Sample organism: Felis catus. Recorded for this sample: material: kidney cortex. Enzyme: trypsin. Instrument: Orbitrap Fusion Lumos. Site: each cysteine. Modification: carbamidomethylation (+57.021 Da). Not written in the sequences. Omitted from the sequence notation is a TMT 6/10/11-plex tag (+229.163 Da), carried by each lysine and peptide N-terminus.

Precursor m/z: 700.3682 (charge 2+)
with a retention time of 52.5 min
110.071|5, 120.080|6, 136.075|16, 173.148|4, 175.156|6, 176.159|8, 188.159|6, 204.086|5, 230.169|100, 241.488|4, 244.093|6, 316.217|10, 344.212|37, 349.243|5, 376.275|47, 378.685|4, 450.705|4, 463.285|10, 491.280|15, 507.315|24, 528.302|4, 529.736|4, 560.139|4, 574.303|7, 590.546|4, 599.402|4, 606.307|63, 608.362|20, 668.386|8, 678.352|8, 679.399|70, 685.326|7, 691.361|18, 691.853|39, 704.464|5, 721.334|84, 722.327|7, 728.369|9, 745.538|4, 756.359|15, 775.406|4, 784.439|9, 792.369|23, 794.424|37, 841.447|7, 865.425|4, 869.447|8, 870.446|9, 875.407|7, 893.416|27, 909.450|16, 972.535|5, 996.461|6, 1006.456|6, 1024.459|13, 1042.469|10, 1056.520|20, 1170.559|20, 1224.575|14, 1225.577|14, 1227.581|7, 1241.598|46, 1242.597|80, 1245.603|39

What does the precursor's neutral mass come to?
From (m/z − 1.00728) × 2 we get 1398.722 Da.

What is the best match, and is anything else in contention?
NFDDATMK
How sure: high

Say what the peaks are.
{"120.080": "immonium F", "230.169": "cleaved tag", "316.217": "a(1)", "344.212": "b(1)", "376.275": "y(1)", "463.285": "a(2)", "491.280": "b(2)", "507.315": "y(2)", "606.307": "b(3)", "608.362": "y(3)", "679.399": "y(4)", "691.361": "precursor-H2O^2", "691.853": "precursor-NH3^2", "721.334": "b(4)", "792.369": "b(5)", "794.424": "y(5)", "865.425": "a(6)", "875.407": "b(6)-H2O", "893.416": "b(6)", "909.450": "y(6)", "996.461": "a(7)", "1006.456": "b(7)-H2O", "1024.459": "b(7)", "1056.520": "y(7)"}

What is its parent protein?
Calponin (CNN2, A0ABI8A920), residues 172 to 179.

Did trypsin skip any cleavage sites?
None present.

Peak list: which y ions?
y1, y2, y3, y4, y5, y6 and y7.